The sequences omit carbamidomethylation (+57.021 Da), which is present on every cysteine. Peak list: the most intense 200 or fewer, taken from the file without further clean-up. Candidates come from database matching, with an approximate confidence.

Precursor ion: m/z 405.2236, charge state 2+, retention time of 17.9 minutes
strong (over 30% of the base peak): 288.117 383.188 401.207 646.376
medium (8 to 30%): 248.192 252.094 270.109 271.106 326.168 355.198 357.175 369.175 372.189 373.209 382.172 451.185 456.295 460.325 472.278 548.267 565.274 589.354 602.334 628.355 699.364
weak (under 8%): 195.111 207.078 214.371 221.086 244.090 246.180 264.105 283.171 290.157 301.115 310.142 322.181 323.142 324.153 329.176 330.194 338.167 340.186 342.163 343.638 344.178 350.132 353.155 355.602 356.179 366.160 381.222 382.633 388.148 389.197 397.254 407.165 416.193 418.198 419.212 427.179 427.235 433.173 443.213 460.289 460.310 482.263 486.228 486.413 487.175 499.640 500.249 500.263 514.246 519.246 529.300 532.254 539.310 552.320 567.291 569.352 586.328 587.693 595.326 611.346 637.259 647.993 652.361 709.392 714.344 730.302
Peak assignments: 246.180 -> y2; 460.310 -> y4; 589.354 -> y5; 646.376 -> y6; 350.132 -> b3; 451.185 -> b4; 433.173 -> b4-H2O; 270.109 -> internal GET-H2O; 288.117 -> internal GET; 326.168 -> internal ETI-H2O; 344.178 -> internal ETI
Peptide candidates:
#1 YGETIVK	95%
Monoisotopic mass: 808.4331 Da | Share of listed intensity explained: 30% | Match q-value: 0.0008 | Protein: Multimodular transpeptidase-transglycosylase PBP 1A (pbp1A, A0A0H3C701) | Protein positions: 443-449 | Order not fixed by the main ion series: V6-K7

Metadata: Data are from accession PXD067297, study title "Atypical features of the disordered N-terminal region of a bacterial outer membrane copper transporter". Species sampled: Caulobacter vibrioides NA1000. The sample: strain: NA1000; medium: PYE. The protein sample was treated with trypsin for digestion. Measurements were performed with timsTOF Pro as the instrument.